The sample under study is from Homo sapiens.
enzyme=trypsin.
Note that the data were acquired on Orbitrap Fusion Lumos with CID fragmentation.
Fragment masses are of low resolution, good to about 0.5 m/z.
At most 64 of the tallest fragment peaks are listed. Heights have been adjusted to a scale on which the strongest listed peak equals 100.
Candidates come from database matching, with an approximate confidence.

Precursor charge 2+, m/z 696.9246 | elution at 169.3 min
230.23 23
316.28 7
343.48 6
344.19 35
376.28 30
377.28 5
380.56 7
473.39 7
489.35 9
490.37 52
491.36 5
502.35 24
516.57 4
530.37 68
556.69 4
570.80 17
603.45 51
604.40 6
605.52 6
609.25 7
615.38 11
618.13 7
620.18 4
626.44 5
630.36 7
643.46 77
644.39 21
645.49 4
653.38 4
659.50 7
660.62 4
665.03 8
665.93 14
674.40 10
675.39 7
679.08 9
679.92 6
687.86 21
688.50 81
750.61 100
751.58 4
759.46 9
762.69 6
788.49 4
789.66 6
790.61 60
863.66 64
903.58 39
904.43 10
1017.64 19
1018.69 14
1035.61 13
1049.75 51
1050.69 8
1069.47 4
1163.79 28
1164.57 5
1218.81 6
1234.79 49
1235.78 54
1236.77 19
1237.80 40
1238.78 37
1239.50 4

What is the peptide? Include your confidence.
[TMT6plex]-NWLFLNK[TMT6plex], 99%

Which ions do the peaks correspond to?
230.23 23 unknown
316.28 7 a_1
343.48 6 unknown
344.19 35 b_1
376.28 30 y_1
377.28 5 y_1 M+1
380.56 7 unknown
473.39 7 y_2-NH3
489.35 9 unknown
490.37 52 y_2
491.36 5 y_2 M+1
502.35 24 a_2
516.57 4 unknown
530.37 68 b_2
556.69 4 unknown
570.80 17 unknown
603.45 51 y_3
604.40 6 y_3 M+1
605.52 6 unknown
609.25 7 unknown
615.38 11 a_3
618.13 7 unknown
620.18 4 unknown
626.44 5 b_3-NH3
630.36 7 unknown
643.46 77 b_3
644.39 21 b_3 M+1
645.49 4 unknown
653.38 4 unknown
659.50 7 unknown
660.62 4 unknown
665.03 8 unknown
665.93 14 unknown
674.40 10 unknown
675.39 7 unknown
679.08 9 unknown
679.92 6 unknown
687.86 21 parent-H2O^2
688.50 81 unknown
750.61 100 y_4
751.58 4 y_4 M+1
759.46 9 unknown
762.69 6 unknown
788.49 4 unknown
789.66 6 unknown
790.61 60 b_4
863.66 64 y_5
903.58 39 b_5
904.43 10 b_5 M+1
1017.64 19 b_6
1018.69 14 b_6 M+1
1035.61 13 unknown
1049.75 51 y_6
1050.69 8 y_6 M+1
1069.47 4 unknown
1163.79 28 unknown
1164.57 5 unknown
1218.81 6 unknown
1234.79 49 unknown
1235.78 54 unknown
1236.77 19 unknown
1237.80 40 unknown
1238.78 37 unknown
1239.50 4 unknown